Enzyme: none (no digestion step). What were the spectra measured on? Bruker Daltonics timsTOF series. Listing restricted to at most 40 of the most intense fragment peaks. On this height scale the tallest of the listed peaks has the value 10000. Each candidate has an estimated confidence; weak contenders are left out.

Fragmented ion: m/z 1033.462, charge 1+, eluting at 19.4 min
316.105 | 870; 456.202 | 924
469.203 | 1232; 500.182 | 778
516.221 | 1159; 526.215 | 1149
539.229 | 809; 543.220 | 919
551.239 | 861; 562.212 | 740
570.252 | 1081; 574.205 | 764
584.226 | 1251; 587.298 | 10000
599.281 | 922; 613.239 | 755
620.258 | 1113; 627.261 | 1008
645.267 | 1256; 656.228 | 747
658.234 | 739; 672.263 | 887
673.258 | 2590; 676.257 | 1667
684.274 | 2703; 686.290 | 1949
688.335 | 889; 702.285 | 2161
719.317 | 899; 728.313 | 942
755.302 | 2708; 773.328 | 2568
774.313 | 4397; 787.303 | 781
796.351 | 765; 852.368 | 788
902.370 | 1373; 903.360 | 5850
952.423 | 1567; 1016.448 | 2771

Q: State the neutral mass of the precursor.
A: The neutral mass is 1032.455 Da, from (m/z − 1.00728) × 1.

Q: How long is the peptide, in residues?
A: Length: 10 residues.

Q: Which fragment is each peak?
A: 587.298 [y6]; 688.335 [y7]; 702.285 [b7]; 773.328 [b8]; 902.370 [b9]; 526.215 [b5-H2O]; 613.239 [b6-H2O]; 684.274 [b7-H2O]; 755.302 [b8-H2O]; 1016.448 [parent-NH3]; 456.202 [internal-PSAAE]

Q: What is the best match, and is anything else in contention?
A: SEETPSAAEL
Probability correct: 99%
Next best: -

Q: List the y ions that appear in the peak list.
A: y6 and y7.

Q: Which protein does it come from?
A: Lysine-specific demethylase 5B (KDM5B, Q9UGL1), residues 881 to 890.